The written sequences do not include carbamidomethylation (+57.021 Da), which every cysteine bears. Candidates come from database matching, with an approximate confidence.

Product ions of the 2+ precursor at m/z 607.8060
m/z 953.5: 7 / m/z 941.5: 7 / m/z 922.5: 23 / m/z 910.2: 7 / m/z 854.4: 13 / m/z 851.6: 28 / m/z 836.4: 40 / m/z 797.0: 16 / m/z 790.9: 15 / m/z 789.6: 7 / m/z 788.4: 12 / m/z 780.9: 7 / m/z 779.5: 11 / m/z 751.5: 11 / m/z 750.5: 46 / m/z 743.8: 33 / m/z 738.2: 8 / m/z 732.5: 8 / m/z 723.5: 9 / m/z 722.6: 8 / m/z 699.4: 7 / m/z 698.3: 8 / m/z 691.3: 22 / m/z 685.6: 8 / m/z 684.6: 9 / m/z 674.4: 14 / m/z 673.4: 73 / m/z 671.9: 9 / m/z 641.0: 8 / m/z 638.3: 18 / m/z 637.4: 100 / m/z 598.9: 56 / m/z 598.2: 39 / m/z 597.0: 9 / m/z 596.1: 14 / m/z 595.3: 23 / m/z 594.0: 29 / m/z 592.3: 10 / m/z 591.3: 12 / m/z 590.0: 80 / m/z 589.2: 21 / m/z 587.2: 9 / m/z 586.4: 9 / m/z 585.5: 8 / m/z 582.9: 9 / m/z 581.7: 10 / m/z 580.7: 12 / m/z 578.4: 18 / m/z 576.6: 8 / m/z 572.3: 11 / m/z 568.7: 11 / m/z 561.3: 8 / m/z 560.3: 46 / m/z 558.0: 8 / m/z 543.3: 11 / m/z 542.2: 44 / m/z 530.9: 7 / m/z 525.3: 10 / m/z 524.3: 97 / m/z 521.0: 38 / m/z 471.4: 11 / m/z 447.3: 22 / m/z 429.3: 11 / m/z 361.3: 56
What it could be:
- EYATLLYGER (99%)
Mods: none | Elemental formula: C55H83N13O18 | Calculated mass: 1213.5979 Da | Share of listed intensity explained: 49% | Stretches of unproven order: E1-Y2, G8-R10
Explained peaks:
- y3, 361.3
- b4-H2O, 447.3
- y4, 524.3
- y4+i, 525.3
- b5-H2O, 560.3
- b5-H2O+i, 561.3
- b5, 578.4
- precursor-H2O^2, 598.9
- y5, 637.4
- y5+i, 638.3
- b6-H2O, 673.4
- b6-H2O+i, 674.4
- b6, 691.3
- y6-H2O, 732.5
- y6, 750.5
- y6+i, 751.5
- y7, 851.6
- b7, 854.4
- y8, 922.5

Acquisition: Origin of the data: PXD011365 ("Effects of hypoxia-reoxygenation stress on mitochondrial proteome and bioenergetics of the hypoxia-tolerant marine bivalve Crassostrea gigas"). Sample organism: Magallana gigas. Conditions of this sample: material: gill mitochondria; extract: phosphoprotein-enriched mitochondrial proteins. Enzyme used for proteolysis: trypsin. Fragment masses are of low resolution, good to about 0.5 m/z.